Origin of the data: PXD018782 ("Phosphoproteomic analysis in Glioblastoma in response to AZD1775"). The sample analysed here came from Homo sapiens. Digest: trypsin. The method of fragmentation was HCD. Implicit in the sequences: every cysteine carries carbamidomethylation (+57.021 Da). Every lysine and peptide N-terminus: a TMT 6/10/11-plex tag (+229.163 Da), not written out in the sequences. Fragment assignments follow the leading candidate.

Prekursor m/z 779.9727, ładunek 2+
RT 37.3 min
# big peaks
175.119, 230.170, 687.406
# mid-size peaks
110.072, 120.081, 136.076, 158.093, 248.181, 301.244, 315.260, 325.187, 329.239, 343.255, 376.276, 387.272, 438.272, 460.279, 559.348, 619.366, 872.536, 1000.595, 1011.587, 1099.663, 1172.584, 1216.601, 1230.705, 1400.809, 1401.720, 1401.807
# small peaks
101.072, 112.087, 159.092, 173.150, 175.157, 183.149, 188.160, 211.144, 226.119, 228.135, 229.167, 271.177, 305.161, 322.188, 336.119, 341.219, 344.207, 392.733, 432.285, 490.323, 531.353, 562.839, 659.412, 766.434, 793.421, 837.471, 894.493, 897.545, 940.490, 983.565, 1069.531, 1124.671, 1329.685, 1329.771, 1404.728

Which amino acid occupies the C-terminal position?
Arginine (R)

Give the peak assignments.
y1 175.12, y2 322.19, y7 872.54, y8 1000.60, y9 1099.66, y10 1230.71, b1 329.24, b2 460.28, b3 559.35, b4 687.41, b6 897.55, b7 1011.59, b8 1124.67, y1-NH3 158.09, y2-NH3 305.16, y8-NH3 983.57, a1 301.24, a2 432.29, a3 531.35, a4 659.41, internal PI-CO 183.15, internal PI 211.14, internal QP 226.12, internal VQ 228.14, internal VQP 325.19, internal INL 341.22, internal VQPI 438.27, Imm-Q 101.07, Imm-R-NH3 112.09, Imm-F 120.08, whole tag 230.17

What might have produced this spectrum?
VMVQPINLIFR (99%)

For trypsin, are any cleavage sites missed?
It has none.

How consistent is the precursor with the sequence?
With a calculated m/z of 779.9707, the error comes to +2.6 ppm.

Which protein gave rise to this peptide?
Small nuclear ribonucleoprotein E (SNRPE, P62304), residues 13 to 23.